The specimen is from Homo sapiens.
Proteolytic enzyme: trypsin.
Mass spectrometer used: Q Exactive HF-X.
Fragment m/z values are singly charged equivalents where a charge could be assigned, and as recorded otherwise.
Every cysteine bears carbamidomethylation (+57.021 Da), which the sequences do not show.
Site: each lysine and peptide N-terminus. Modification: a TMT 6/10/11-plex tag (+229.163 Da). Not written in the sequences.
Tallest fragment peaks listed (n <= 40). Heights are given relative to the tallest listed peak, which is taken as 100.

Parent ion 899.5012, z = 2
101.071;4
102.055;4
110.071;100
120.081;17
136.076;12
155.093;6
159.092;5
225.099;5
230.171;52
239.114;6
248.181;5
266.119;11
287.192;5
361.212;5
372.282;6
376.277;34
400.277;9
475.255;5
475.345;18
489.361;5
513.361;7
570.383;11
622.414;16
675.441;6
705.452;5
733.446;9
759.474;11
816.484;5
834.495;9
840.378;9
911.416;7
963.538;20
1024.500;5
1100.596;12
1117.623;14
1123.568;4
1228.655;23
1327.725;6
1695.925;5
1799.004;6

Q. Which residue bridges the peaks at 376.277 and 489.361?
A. Gap 113.084: leucine or isoleucine (L/I), residue mass 113.084.

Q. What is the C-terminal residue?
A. Lysine (K)

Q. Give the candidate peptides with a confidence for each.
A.
  MNYSDAIVWLK | 0.99

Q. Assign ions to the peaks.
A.
* 136.076 = imm. Y
* 159.092 = imm. W
* 230.171 = tag ion
* 361.212 = b1
* 376.277 = y1
* 475.255 = b2
* 489.361 = y2
* 675.441 = y3
* 840.378 = b5
* 911.416 = b6
* 1024.500 = b7
* 1123.568 = b8

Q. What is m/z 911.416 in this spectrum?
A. The peak at m/z 911.416 is the ion b6, which here means the first 6 residues (MNYSDA), charge 1+.